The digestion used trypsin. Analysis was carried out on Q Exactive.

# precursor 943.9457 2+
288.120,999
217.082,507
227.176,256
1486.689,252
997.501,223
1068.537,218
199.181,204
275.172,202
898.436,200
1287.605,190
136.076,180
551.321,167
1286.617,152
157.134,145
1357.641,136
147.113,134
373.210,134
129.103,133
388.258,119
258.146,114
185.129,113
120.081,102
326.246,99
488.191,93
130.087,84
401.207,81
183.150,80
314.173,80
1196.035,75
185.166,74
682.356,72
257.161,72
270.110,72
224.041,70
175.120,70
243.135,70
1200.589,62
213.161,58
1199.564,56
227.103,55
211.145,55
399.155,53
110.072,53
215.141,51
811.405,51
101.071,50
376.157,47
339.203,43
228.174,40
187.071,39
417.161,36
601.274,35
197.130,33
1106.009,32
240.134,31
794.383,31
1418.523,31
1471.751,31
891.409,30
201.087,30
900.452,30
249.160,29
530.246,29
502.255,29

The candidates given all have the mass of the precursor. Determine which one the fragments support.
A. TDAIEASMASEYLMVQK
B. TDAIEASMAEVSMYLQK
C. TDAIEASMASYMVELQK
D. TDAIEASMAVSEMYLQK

Choice D (TDAIEASMAVSEMYLQK). Counting the matched b and y ions gives 13 for A, 16 for B, 14 for C and 18 for D.

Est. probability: 0.99
Identified fragments:
101.07 → Imm-Q
129.10 → y1-H2O
130.09 → y1-NH3
136.08 → Imm-Y
147.11 → y1
157.13 → int. AI-CO
185.13 → int. AI
187.07 → int. DA
201.09 → int. EA
215.14 → int. IE-CO
217.08 → b2
243.14 → int. IE
257.16 → y2-H2O
258.15 → y2-NH3
270.11 → b3-H2O
275.17 → y2
288.12 → b3
314.17 → int. AIE
373.21 → a4
388.26 → y3
401.21 → b4
502.26 → a5
530.25 → b5
551.32 → y4
601.27 → b6
682.36 → y5
794.38 → y6-NH3
811.41 → y6
898.44 → y7
997.50 → y8
1068.54 → y9
1199.56 → y10
1286.62 → y11
1357.64 → y12
1486.69 → y13